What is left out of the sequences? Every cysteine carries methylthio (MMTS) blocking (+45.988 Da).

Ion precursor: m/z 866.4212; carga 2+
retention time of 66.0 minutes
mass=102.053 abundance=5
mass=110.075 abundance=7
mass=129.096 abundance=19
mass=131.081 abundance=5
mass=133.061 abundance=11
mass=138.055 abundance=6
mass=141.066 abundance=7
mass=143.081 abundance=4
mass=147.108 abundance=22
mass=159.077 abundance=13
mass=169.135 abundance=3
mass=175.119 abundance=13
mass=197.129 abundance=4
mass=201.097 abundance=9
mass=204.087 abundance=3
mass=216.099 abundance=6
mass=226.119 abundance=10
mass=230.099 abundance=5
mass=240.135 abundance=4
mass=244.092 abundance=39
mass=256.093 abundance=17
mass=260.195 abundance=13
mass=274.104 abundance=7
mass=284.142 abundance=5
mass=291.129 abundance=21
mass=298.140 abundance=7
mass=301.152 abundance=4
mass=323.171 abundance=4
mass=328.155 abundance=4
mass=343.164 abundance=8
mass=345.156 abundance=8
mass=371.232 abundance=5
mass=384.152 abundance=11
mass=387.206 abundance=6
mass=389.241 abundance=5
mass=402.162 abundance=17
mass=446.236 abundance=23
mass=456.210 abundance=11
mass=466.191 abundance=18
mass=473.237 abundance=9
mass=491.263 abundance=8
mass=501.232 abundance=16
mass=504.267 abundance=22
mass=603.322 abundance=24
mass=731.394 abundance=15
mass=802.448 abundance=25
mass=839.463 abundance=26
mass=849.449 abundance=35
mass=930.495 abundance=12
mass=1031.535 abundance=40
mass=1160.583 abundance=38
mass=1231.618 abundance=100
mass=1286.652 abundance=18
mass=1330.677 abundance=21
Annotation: 260.20 is y2 | 389.24 is y3 | 504.27 is y4 | 731.39 is y6 | 930.50 is y8 | 1031.54 is y9 | 1160.58 is y10 | 1231.62 is y11 | 1330.68 is y12 | 159.08 is b2 | 274.10 is b3 | 402.16 is b4 | 501.23 is b5 | 371.23 is y3-H2O | 141.07 is b2-H2O | 256.09 is b3-H2O | 384.15 is b4-H2O | 131.08 is a2 | 473.24 is a5 | 216.10 is int(DQ-CO) | 244.09 is int(DQ) | 301.15 is int(TQA) | 343.16 is int(DQV)
Rank 1: GTDQVAETQAQVDELK (confidence 99%)
PTMs: none; Molecular formula: C71H118N20O30; Precursor mass error: -2.6 ppm; Explained intensity: 54%; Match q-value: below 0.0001; From protein: Vesicle-associated membrane protein 7 (VAMP7, Q5ZL74); Protein positions: 122-137; Neutral mass: 1730.828 Da; Order not shown by the fragments: G1-T2, Q9-A10, Q11-V12, L15-K16

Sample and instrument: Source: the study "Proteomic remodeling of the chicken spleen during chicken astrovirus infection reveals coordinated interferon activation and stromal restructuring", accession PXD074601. Taxonomy: Gallus gallus. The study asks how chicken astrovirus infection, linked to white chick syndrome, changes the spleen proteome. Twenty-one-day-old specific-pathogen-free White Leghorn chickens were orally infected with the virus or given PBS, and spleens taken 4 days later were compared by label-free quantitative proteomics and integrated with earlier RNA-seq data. Conditions of this sample: strain: specific-pathogen-free White Leghorn; material: spleen; time: 4 days post-infection. Proteins were digested with trypsin. Instrument: Q Exactive.